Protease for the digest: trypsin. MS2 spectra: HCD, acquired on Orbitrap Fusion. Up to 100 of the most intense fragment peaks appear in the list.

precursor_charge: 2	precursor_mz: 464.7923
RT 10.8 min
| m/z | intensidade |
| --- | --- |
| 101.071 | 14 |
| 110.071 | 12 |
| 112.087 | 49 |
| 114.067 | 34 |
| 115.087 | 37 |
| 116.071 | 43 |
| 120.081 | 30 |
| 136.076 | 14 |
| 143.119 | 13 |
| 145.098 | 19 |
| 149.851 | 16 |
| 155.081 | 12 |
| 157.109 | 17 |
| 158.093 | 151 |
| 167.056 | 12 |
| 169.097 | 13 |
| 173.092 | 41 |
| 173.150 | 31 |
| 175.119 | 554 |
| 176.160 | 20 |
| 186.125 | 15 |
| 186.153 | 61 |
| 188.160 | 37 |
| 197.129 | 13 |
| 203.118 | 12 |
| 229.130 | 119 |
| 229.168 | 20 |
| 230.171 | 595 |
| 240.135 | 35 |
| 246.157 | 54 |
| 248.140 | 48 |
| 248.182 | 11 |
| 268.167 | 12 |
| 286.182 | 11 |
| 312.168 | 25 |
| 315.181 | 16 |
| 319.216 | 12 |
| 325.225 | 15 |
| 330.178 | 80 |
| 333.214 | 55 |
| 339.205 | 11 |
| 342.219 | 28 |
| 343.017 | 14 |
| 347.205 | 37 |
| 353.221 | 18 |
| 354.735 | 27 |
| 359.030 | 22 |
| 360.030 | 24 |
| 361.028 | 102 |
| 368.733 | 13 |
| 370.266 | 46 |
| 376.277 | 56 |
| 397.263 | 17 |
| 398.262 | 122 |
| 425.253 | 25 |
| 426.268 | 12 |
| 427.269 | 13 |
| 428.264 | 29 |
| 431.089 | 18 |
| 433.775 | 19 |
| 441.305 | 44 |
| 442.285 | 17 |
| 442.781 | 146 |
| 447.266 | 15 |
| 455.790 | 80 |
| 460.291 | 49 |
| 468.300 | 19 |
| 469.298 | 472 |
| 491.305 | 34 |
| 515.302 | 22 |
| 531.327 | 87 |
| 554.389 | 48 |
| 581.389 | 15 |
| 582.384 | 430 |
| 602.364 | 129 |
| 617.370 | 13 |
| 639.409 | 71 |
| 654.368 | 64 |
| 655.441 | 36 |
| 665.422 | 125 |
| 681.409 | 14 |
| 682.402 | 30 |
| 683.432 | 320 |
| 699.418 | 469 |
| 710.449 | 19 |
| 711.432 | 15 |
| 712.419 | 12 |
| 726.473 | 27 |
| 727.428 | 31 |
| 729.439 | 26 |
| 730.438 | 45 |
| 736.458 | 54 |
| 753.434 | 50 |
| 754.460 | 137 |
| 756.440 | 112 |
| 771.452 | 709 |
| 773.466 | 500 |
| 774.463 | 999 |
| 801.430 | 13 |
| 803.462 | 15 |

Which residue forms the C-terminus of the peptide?
R, arginine.

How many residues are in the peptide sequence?
Its length is 7 residues.

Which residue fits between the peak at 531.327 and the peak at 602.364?
The observed gap, 71.037, agrees with the residue mass of alanine (A), 71.037.

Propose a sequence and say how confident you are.
(+229.16)-PAALTAR 99%

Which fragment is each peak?
230.17 (whole tag), 175.12 (y1), 469.30 (b3), 582.38 (b4), 683.43 (b5), 158.09 (y1-NH3), 602.36 (y6), 665.42 (b5-H2O), 398.26 (b2), 229.13 (y2-NH3), 531.33 (y5), 330.18 (y3-NH3), 455.79 (precursor-H2O^2), 246.16 (y2), 736.46 (b6-H2O), 460.29 (y4), 112.09 (imm. R-NH3), 554.39 (a4), 370.27 (a2), 441.31 (a3), 347.21 (y3), 655.44 (a5), 157.11 (y1-H2O)

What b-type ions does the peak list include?
b2, b3, b4 and b5.

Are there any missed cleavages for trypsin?
Count: 0.

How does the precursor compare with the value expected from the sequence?
The calculated value is m/z 464.7925, and the resulting error is -0.4 ppm.